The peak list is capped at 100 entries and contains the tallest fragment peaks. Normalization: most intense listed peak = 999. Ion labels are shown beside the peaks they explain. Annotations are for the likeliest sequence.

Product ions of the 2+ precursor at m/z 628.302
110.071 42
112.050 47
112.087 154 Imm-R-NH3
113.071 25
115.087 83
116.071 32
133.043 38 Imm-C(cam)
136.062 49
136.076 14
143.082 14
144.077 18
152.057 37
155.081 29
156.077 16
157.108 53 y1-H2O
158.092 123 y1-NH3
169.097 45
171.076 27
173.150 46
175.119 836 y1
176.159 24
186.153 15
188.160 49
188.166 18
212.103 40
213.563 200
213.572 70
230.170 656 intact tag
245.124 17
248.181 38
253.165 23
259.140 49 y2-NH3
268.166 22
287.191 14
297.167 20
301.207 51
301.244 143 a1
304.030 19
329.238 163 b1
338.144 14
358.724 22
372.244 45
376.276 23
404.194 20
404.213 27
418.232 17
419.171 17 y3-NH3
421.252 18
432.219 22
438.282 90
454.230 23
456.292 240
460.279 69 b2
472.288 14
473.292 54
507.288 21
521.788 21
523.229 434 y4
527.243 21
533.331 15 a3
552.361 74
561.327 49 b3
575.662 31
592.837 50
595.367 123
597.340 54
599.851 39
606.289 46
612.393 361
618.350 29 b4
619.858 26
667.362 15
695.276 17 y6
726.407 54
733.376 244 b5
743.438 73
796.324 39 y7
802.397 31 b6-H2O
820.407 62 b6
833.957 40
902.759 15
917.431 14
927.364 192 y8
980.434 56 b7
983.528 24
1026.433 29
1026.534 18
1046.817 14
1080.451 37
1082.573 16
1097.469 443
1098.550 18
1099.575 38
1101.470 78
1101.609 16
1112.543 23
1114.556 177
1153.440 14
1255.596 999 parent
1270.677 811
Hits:
1. [+229.1629]-VMTGDSC[+57.0215]TR | high, 99%
Modifications: a TMT 6/10/11-plex tag on the N-terminus and carbamidomethylation on C7
Monoisotopic mass: 1254.5899 Da
Cleavages seen: 8 of 8
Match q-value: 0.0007
From protein: Cytoplasmic tRNA 2-thiolation protein 2 (CTU2, Q2VPK5)
Protein's organism: Homo sapiens
Precursor neutral mass: 1254.589 Da

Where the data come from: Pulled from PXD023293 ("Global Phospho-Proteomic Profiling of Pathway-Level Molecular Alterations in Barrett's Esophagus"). The sample comes from Homo sapiens. Pilot study mapping proteome and phosphoproteome changes in Barrett's esophagus lesions versus paired adjacent normal squamous tissue and biopsies from non-Barrett's patients. Two cohorts of ten biopsies each (discovery, deeply fractionated; validation, shallow) were TMT-multiplexed, with phosphopeptide enrichment. Recorded for this sample: material: esophageal biopsy; multiplexed: Barrett's esophagus, paired adjacent normal and non-Barrett's control biopsies. Digestion of the proteins employed trypsin. The instrument used was Q Exactive HF-X. Note that fragments of known charge are reported as if singly charged.